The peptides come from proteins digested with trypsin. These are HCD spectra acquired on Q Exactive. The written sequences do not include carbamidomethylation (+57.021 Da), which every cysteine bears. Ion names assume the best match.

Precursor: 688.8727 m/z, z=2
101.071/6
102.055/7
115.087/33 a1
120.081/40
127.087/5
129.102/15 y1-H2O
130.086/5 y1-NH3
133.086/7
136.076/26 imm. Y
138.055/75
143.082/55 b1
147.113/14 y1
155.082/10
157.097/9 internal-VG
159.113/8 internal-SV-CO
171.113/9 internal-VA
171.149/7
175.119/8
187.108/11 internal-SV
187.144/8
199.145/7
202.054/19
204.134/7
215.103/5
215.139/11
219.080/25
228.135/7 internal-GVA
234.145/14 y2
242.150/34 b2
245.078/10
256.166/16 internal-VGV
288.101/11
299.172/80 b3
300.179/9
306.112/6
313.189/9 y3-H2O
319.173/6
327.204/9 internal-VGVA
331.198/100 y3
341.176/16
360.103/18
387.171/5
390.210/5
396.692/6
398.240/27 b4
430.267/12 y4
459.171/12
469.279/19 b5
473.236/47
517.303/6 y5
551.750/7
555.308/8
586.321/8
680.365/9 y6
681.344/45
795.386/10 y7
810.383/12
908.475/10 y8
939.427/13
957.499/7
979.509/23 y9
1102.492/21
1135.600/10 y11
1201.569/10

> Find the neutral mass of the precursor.
The m/z less the proton mass (1.00728), all multiplied by 2, is 1375.731 Da.

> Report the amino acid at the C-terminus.
K = lysine.

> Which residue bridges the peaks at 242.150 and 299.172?
Gap 57.022: glycine (G), residue mass 57.021.

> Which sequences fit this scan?
[+43.0058]-VVGVALDYSVPSK (confidence 90%)

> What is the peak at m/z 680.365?
Ion: y6. m/z: 680.365. Corresponds to the last 6 residues (YSVPSK), charge 1+.

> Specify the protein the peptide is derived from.
UspA domain-containing protein (AXG93_3817s1360, A0A176W1T9), residues 155 to 167.

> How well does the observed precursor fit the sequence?
The mass error is -2.8 ppm, as the calculated m/z is 688.8746.

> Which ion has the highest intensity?
m/z 331.198 is due to y3, that is, the last 3 residues (PSK), charge 1+.